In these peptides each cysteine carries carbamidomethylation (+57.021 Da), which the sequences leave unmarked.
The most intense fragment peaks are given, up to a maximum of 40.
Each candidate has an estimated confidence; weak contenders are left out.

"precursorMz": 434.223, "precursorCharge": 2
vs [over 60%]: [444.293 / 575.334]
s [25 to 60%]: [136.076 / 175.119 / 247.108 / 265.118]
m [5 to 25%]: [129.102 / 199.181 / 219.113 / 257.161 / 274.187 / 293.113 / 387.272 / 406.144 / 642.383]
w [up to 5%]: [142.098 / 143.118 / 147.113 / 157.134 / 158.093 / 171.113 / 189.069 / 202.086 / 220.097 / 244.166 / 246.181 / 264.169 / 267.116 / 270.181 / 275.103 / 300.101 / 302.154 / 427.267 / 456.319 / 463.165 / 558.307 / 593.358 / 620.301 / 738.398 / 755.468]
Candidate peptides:
- EYMGIVR - 0.99
Modified residues: none
Elemental formula: C38H62N10O11S
Theoretical neutral mass: 866.4320 Da
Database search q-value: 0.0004
Precursor neutral mass: 866.431 Da
Marked peaks: y1 +R = 175.119 | y2 +V = 274.187 | y3 +I = 387.272 | y4 +G = 444.293 | y5 +M = 575.334 | y6 +Y = 738.398 | b2 +EY = 293.113 | y1-17 = 158.093 | y2-17 = 257.161 | y4-17 = 427.267 | y5-17 = 558.307 | b2-18 = 275.103 | b3-18 = 406.144 | b4-18 = 463.165 | a2 = 265.118 | GI-28 internal = 143.118 | GI internal = 171.113 | MG internal = 189.069 | GIV internal = 270.181 | MGI internal = 302.154 | immonium Y = 136.076

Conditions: The study covers Sulfurospirillum multivorans and Sulfurospirillum cavolei NBRC 109482. Recorded for this sample: material: cells; extract: crude extract, short SDS gel cleanup. Proteolytic enzyme: trypsin. Which instrument and fragmentation? Orbitrap Fusion and HCD.